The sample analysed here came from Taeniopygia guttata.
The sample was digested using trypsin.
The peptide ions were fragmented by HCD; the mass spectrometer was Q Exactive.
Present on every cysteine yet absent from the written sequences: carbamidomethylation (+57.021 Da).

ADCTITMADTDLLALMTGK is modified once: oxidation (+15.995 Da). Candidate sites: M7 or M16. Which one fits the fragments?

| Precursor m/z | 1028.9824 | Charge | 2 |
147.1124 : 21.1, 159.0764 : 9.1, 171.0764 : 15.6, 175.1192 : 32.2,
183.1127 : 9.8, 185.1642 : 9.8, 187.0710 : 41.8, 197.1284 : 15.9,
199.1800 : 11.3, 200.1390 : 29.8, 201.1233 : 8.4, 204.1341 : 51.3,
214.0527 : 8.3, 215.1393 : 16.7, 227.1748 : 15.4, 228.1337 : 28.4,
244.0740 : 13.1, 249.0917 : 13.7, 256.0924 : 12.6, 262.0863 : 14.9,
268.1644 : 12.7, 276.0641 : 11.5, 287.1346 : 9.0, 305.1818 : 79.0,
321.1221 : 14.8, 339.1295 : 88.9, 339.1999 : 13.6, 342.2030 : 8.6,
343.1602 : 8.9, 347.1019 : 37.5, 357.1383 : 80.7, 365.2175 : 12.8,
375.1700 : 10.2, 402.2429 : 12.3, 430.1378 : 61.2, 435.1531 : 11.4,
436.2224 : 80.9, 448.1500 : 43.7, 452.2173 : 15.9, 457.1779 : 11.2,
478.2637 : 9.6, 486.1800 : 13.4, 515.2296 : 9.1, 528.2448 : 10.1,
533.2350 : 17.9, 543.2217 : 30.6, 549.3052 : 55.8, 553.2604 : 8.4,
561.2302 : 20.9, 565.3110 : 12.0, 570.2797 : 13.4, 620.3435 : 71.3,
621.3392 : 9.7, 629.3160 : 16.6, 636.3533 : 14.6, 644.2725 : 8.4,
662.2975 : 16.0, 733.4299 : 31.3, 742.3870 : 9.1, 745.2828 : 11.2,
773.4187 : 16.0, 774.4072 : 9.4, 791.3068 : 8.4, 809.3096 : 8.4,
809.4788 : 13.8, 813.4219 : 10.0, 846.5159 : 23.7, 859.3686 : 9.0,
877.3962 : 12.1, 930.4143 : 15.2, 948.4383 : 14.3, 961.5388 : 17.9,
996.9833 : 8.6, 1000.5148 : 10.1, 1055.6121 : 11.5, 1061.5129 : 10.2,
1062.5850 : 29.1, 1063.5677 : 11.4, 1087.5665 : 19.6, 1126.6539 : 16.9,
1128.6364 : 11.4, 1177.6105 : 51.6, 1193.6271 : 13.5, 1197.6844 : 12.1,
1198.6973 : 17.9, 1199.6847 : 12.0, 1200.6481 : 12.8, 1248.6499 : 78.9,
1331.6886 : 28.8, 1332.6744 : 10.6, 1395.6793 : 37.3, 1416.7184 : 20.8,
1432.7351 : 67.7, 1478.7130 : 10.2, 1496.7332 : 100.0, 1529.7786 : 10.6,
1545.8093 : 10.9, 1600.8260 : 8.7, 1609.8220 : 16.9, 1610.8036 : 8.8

The site is M7: ADCTITM(+15.99)ADTDLLALMTGK. The modification must be on M7, not on M16, to fit y4 at 436.2224, y6 at 620.3435 and y12 at 1248.6499.

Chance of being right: 99%
Identified fragments: 147.1124 (y1), 159.0764 (a2), 187.0710 (b2), 197.1284 (internal TI-18), 199.1800 (internal LL-28), 204.1341 (y2), 215.1393 (internal TI), 227.1748 (internal LL), 244.0740 (internal CT-18), 249.0917 (internal TM(+15.99)), 262.0863 (internal CT), 276.0641 (internal DC), 305.1818 (y3), 342.2030 (internal DLL), 347.1019 (b3), 375.1700 (internal CTI), 430.1378 (b4-18), 435.1531 (internal TM(+15.99)AD), 436.2224 (y4), 448.1500 (b4), 533.2350 (a5), 543.2217 (b5-18), 549.3052 (y5), 561.2302 (b5), 620.3435 (y6), 644.2725 (b6-18), 733.4299 (y7), 791.3068 (b7-18), 809.3096 (b7), 846.5159 (y8), 961.5388 (y9), 996.9833 (precursor-64^2+), 1062.5850 (y10), 1177.6105 (y11), 1248.6499 (y12), 1331.6886 (y13-64), 1395.6793 (y13), 1432.7351 (y14-64), 1478.7130 (y14-18), 1496.7332 (y14), 1545.8093 (y15-64), 1609.8220 (y15)